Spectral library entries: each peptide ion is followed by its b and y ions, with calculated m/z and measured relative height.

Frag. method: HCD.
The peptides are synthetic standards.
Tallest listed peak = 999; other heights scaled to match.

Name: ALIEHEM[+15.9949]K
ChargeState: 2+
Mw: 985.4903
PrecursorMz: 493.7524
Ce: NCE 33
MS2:
185.128,683(b2) 294.148,467(y2) 560.250,810(y4) 689.292,544(y5) 802.376,999(y6)

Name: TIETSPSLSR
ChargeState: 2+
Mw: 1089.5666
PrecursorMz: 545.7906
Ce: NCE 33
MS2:
175.119,51(y1) 215.139,261(b2) 262.151,24(y2) 280.164,64(y5^2) 323.680,15(y6^2)
344.182,48(b3) 375.235,14(y3) 445.229,8(b4) 462.267,32(y4) 559.320,291(y5)
646.352,191(y6) 747.400,404(y7) 876.442,999(y8) 989.526,13(y9)

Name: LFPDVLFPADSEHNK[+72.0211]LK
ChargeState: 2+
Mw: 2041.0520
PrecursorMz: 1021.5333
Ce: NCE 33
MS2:
147.113,60(y1) 260.197,37(y2) 261.160,111(b2) 460.313,41(y3) 473.239,41(b4)
572.308,158(b5) 574.356,72(y4) 605.807,74(y10^2) 679.341,23(y11^2) 685.392,83(b6)
711.415,113(y5) 927.489,144(y7) 1042.516,48(y8) 1113.553,52(y9) 1210.606,999(y10)
1357.675,308(y11) 1470.759,165(y12) 1781.907,36(y15) 1782.870,47(b15)

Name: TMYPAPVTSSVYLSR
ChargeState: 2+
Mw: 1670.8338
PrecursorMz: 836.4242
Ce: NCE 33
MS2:
175.119,102(y1) 233.095,426(b2) 262.151,32(y2) 375.235,46(y3) 396.159,64(b3)
493.212,20(b4) 506.277,9(y9^2) 538.298,68(y4) 554.803,323(y10^2) 590.322,45(y11^2)
637.367,48(y5) 638.848,48(y12^2) 720.380,91(y13^2) 724.399,84(y6) 811.431,169(y7)
912.479,566(y8) 1011.547,124(y9) 1108.600,999(y10) 1179.637,250(y11) 1276.690,966(y12)
1439.753,67(y13)